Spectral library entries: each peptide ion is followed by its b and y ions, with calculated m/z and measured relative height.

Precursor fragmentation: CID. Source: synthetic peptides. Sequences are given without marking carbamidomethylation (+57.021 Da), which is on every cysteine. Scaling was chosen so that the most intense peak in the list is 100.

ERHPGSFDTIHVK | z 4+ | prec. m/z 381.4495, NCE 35
147.113 4 y1
192.124 7 y3++
212.109 3 b3++
238.138 2 y6+++
246.181 6 y2
248.666 5 y4++
260.635 1 b4++
286.151 7 b2
287.161 2 y7+++
289.146 3 b5++
299.190 28 y5++
309.475 1 b8+++
332.662 3 b6++
335.178 1 y9+++
343.158 3 b9+++
356.703 3 y6++
367.529 100 y10+++
383.240 2 y3
406.196 9 b7++
413.216 2 y11+++
423.210 31 b3
426.539 6 b11+++
430.237 2 y7++
459.562 4 b12+++
463.709 22 b8++
473.753 5 y8++
496.324 11 y4
502.264 7 y9++
514.233 19 b9++
520.263 3 b4
550.790 6 y10++
570.775 3 b10++
597.372 3 y5

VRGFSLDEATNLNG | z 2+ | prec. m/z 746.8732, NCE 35
256.177 2 b2
303.166 6 y3
313.198 3 b3
388.208 2 b7++
417.209 8 y4
452.730 2 b8++
460.267 8 b4
488.248 2 b9++
518.257 13 y5
538.772 5 b10++
547.299 9 b5
589.294 8 y6
595.794 13 b11++
652.336 63 b12++
660.383 18 b6
697.339 3 y13++
709.357 100 b13++
718.337 64 y7
775.410 16 b7
833.364 5 y8
904.452 20 b8
946.448 4 y9
975.489 28 b9
1033.480 6 y10
1076.537 21 b10
1190.580 20 b11
1237.570 3 y12
1303.664 24 b12

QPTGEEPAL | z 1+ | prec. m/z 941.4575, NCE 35
300.192 68 y3
429.234 39 y4
513.230 10 b5
615.298 10 y6
642.273 100 b6
716.346 55 y7
810.363 29 b8
813.399 10 y8

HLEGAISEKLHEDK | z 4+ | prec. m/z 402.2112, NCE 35
147.113 1 y1
251.150 2 b2
254.629 1 b5++
262.140 2 y2
311.171 2 b6++
329.170 14 y8+++
354.687 2 b7++
366.865 18 y9+++
380.193 1 b3
385.214 4 y6++
390.544 5 y10+++
391.182 2 y3
437.214 7 b4
448.902 1 b12+++
449.735 4 y7++
487.244 6 b13+++
490.260 4 y13+++
493.251 100 y8++
508.251 36 b5
528.241 3 y4
549.793 9 y9++
613.822 1 y11++
621.336 4 b6

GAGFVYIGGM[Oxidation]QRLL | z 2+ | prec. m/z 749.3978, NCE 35
245.186 1 y2
333.156 6 b4
401.287 6 y3
432.224 15 b5
452.258 1 y8++
529.346 13 y4
533.789 4 y9++
583.324 7 y10++
595.287 22 b6
627.308 52 b12++
656.858 7 y11++
676.381 17 y5
683.850 100 b13++
685.368 9 y12++
708.372 42 b7
720.887 8 y13++
733.403 24 y6
765.393 9 b8
790.424 92 y7
822.414 7 b9
903.508 34 y8
969.450 12 b10
1066.571 63 y9
1097.508 6 b11
1165.640 17 y10
1253.609 6 b12
1312.708 2 y11

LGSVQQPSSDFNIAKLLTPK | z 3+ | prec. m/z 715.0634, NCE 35
244.166 2 y2
258.145 2 b3
345.213 1 y3
357.213 2 b4
485.272 4 b5
571.381 2 y5
572.858 10 y10++
613.330 10 b6
673.888 3 y12++
699.476 2 y6
765.930 100 y14++
770.513 3 y7
829.959 24 y15++
883.598 2 y8
893.989 31 y16++
943.523 8 y17++
950.512 3 b18++
987.039 7 y18++
999.039 1 b19++
999.474 3 b10
1015.549 6 y19++

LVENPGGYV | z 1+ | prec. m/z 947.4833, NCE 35
456.245 2 b4
492.245 100 y5
553.298 3 b5
606.288 28 y6
610.320 5 b6
667.341 12 b7
735.331 13 y7
830.404 95 b8
834.399 1 y8

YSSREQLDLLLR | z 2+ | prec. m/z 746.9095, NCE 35
288.203 2 y2
401.287 3 y3
490.228 2 b8++
494.236 4 b4
514.371 100 y4
546.770 2 b9++
578.346 2 y9++
621.862 3 y10++
623.278 5 b5
629.398 8 y5
665.378 2 y11++
751.337 2 b6
864.421 3 b7
870.541 10 y7
979.448 95 b8
999.583 12 y8
1092.532 8 b9
1205.616 9 b10
1318.700 12 b11